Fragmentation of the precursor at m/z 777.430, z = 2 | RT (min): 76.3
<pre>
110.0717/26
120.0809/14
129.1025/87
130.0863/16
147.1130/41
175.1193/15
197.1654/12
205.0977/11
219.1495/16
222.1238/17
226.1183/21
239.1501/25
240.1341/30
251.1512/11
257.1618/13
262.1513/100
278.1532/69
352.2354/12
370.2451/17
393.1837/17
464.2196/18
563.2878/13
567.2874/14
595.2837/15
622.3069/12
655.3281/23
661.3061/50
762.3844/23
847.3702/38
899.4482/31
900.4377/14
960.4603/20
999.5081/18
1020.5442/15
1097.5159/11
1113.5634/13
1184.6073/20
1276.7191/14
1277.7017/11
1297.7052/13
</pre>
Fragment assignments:
m/z 147.11: y1
m/z 278.15: y2
m/z 393.18: y3
m/z 464.22: y4
m/z 563.29: y5
m/z 762.38: y7
m/z 899.45: y8
m/z 1113.56: y10
m/z 1184.61: y11
m/z 1297.71: y12
m/z 257.16: b2
m/z 370.25: b3
m/z 1276.72: b12
m/z 129.10: y1-H2O
m/z 130.09: y1-NH3
m/z 239.15: b2-H2O
m/z 240.13: b2-NH3
m/z 352.24: b3-H2O
m/z 251.15: internal-LH
m/z 110.07: imm(H)
ID: KQIATLHAQVADMK
How sure: 99%
Modifications: none | Theoretical neutral mass: 1552.8395 Da | Bond coverage: 10 of 13 | Source protein: Myosin-9 (MYH9, P35579) | Residues: 1357-1370 | Precursor neutral mass: 1552.845 Da | Stretches of unproven order: K1-Q2, T5-L6, A8-Q9

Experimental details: The sample was taken from Homo sapiens. Fragmentation = HCD.